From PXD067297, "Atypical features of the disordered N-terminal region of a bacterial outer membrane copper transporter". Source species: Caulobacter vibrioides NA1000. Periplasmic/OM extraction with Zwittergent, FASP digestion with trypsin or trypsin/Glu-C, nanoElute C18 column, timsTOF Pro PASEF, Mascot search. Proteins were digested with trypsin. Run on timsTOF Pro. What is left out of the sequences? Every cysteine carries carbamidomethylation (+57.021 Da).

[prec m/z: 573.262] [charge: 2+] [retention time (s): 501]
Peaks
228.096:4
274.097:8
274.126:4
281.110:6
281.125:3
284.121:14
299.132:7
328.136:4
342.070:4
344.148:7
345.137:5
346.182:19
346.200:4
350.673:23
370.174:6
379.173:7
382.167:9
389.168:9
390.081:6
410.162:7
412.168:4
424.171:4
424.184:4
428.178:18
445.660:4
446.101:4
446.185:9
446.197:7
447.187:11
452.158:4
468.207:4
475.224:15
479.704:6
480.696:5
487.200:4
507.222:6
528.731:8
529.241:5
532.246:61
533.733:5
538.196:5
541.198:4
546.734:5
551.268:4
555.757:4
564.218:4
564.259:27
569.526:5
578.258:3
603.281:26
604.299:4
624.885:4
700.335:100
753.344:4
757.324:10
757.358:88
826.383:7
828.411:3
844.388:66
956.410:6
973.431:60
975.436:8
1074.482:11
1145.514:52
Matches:
1. ATESGPAGEGGGR (99%)
PTMs: none
Theoretical neutral mass: 1144.5109 Da
Cleavages seen: 9 of 12
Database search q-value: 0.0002
From protein: Small ribosomal subunit protein uS3 (rpsC, B8H4E0)
Protein positions: 220-232
Species: Caulobacter vibrioides
Observed mass: 1144.509 Da
Annotation:
346.182: y4
475.224: y5
532.246: y6
603.281: y7
700.335: y8
350.673: y8^2+
757.358: y9
844.388: y10
973.431: y11
1074.482: y12
389.168: b4
446.185: b5
370.174: y9-18^2+
826.383: y10-18
956.410: y11-17
528.731: y12-18^2+
284.121: b3-18
428.178: b5-18
564.259: p-18^2+
1145.514: p